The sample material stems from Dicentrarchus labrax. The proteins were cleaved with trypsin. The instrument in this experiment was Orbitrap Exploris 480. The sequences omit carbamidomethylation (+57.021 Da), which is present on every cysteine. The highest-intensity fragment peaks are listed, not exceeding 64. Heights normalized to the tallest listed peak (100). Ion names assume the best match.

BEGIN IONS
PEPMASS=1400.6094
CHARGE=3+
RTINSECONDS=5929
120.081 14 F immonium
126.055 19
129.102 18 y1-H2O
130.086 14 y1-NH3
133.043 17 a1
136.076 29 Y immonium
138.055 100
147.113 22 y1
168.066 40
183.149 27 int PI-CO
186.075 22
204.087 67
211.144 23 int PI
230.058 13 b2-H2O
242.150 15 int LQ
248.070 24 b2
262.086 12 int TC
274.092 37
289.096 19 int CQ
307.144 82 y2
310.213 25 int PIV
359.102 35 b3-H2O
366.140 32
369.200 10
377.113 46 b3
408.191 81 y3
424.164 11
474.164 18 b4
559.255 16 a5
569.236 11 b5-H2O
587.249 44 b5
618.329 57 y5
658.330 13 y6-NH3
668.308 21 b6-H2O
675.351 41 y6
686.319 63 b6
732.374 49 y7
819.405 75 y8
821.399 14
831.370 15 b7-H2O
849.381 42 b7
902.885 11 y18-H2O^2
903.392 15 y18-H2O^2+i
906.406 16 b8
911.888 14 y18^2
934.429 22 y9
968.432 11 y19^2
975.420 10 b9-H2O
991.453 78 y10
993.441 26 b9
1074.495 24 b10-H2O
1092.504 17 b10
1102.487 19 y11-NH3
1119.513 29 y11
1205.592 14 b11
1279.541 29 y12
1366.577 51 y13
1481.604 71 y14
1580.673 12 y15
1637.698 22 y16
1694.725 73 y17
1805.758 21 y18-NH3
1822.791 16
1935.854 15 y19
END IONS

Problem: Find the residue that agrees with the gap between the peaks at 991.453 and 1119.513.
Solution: The difference is 128.060, which corresponds to glutamine (Q), residue mass 128.059.

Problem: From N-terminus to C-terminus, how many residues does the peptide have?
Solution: Length: 39 residues.

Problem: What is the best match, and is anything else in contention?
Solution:
1) CSEPIVYGSVLDNTMFCAGYLQGGVDSCQGDSGGPLTCK: 99%

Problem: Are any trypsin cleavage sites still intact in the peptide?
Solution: No.

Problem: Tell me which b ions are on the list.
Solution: b2, b3, b4, b5, b6, b7, b8, b9, b10 and b11.